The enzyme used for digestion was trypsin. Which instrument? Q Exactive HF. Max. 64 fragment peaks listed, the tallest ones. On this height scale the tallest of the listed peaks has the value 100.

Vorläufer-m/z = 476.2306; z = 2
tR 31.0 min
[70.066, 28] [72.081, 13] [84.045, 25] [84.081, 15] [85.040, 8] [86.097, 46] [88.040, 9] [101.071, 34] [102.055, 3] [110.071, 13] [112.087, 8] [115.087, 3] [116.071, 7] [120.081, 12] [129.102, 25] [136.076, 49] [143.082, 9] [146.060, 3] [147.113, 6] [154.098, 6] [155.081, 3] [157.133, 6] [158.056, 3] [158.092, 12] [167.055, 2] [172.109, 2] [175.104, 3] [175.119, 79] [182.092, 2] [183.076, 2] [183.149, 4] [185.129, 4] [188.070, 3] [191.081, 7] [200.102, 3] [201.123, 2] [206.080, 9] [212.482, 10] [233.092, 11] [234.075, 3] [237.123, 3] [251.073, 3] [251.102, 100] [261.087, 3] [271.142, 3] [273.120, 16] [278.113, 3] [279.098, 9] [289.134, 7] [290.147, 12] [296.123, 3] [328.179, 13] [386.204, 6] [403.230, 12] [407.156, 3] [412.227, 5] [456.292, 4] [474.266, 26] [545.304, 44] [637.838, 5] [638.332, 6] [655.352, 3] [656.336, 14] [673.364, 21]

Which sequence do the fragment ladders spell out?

With m/z 476.2306 and charge 2+, the precursor has a neutral mass of 950.447 Da.

Take water plus a proton (19.018) as the start and read the y series from the C-terminus:
y1 175.119: +156.101 = R
y2 290.147: +115.028 = D
y3 403.230: +113.083 = L/I
y4 474.266: +71.036 = A
y5 545.304: +71.038 = A
y6 673.364: +128.060 = Q
Difference between MH+ and the last y ion: 278.09 = a gap (could be D + Y, or F + M, or M + M(+15.99), in either order)

b-ion series, N-terminus onward, starting at 1.007 (a proton):
b2 279.098: +278.091 = a gap (could be D + Y, or F + M, or M + M(+15.99), in either order)
b3 407.156: +128.058 = Q

That gives {278.091}QAALDR; these steps do not settle the rest. Read L as L or I.

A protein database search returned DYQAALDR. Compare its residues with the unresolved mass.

278.091 Da is DY, whose residues add up to 278.090.
The whole peptide comes to 950.446 Da, against 950.447 measured.

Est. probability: 99%
Assigned peaks:
a2 251.102
y1 175.119
Y immonium 136.076
L/I immonium 86.097
y5 545.304
Q immonium 101.071
y4 474.266
Q-NH3 immonium 84.045
y6 673.364
y2-NH3 273.120
y6-NH3 656.336
y6-H2O(2+) 328.179
y2 290.147
y1-NH3 158.092
y3 403.230
a1 88.040
b2 279.098
internal AA 143.082
R-NH3 immonium 112.087
internal AL-CO 157.133
y3-NH3 386.204
internal AL 185.129
internal QA 200.102
internal AA-CO 115.087
b3 407.156
b2-H2O 261.087
internal QAA 271.142
y6-H2O 655.352
internal QA-CO 172.109